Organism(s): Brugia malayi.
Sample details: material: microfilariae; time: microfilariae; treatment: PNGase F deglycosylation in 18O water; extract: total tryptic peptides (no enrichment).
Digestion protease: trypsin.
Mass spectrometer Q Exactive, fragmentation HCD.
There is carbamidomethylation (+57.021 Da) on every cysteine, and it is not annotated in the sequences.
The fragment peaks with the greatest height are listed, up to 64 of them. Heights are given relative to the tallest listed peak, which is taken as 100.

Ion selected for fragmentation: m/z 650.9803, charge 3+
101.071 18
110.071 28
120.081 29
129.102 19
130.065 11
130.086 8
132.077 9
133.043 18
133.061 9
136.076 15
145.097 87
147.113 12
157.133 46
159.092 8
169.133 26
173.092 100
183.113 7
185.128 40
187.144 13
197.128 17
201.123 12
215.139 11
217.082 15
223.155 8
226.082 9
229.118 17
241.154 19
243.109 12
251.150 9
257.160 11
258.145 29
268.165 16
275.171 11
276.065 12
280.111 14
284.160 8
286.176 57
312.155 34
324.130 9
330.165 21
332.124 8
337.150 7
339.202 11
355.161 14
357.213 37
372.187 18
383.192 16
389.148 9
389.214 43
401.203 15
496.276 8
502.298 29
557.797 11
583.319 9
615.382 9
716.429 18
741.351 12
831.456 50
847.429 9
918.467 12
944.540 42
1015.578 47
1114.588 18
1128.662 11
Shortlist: {"IDCFSDVPVATYGEHLK": 0.90}
Elemental formula: C87H131N21O28S
Theoretical neutral mass: 1949.9193 Da
Precursor mass error: -0.1 ppm
Share of listed intensity explained: 17%
Backbone bonds with an ion: 7 of 16
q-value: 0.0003
From protein: Nucleolar protein 56 (Bma-nol-56, A0A4E9FEM3)
Location: 386-402
Measured neutral mass: 1949.919 Da
Order not fixed by the main ion series: I1-D2, F4-V7, P8-V9, T11-Y12, G13-L16
Ions assigned: 147.113 -> y1, 583.319 -> y5, 847.429 -> y7, 918.467 -> y8, 1114.588 -> y10, 557.797 -> y10^2, 229.118 -> b2, 389.148 -> b3, 129.102 -> y1-H2O, 130.086 -> y1-NH3, 201.123 -> a2, 110.071 -> immonium H, 120.081 -> immonium F, 133.043 -> immonium C(cam), 136.076 -> immonium Y
Probably mixed in: TAIAIDTIINQK/2 at m/z 650.88, with 173.092 -> b2, 275.171 -> y2, 286.176 -> b3, 357.213 -> b4, 389.214 -> y3, 502.298 -> y4, 615.382 -> y5, 716.429 -> y6, 831.456 -> y7, 944.540 -> y8, 1015.578 -> y9, 1128.662 -> y10